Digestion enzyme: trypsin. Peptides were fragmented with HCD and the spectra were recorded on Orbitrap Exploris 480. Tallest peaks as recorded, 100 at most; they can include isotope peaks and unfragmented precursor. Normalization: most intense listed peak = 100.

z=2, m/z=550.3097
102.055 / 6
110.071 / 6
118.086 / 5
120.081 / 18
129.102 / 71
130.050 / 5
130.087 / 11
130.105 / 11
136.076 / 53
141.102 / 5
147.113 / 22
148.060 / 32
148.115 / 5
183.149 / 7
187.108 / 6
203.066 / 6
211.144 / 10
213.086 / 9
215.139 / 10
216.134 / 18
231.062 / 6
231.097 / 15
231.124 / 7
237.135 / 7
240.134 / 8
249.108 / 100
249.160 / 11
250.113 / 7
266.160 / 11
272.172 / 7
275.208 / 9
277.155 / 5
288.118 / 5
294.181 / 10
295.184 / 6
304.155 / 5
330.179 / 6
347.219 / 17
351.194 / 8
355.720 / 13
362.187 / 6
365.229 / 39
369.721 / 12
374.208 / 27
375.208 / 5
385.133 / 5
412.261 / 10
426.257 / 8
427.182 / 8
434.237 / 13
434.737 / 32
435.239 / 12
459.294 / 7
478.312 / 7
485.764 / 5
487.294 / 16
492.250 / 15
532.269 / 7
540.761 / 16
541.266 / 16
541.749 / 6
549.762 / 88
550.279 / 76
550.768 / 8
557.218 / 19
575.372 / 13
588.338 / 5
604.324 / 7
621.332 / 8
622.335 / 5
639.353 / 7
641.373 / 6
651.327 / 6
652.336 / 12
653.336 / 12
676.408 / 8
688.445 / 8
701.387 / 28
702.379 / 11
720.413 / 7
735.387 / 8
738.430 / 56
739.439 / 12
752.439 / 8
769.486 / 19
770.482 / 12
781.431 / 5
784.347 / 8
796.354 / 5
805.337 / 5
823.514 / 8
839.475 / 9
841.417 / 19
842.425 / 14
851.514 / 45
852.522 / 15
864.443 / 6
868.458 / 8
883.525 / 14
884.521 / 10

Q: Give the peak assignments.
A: 148.060 -> y1, 249.108 -> y2, 362.187 -> y3, 735.387 -> y6, 266.160 -> b2, 365.229 -> b3, 575.372 -> b5, 738.430 -> b6, 369.721 -> b6++, 851.514 -> b7, 426.257 -> b7++, 130.050 -> y1-H2O, 231.097 -> y2-H2O, 347.219 -> b3-H2O, 720.413 -> b6-H2O, 823.514 -> a7, 374.208 -> int. PIY, 487.294 -> int. PIYI, 588.338 -> int. PIYIT, 102.055 -> imm E, 110.071 -> imm H, 136.076 -> imm Y, 250.113 -> y2 13C, 375.208 -> int. PIY 13C, 739.439 -> b6 13C, 852.522 -> b7 13C

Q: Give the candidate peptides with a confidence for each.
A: KHVPIYITE
Match probability: 0.99

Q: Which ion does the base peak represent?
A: m/z 249.108 is due to y2, that is, the last 2 residues (TE), charge 1+.

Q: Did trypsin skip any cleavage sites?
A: Cleavage was missed after K1, for a total of 1.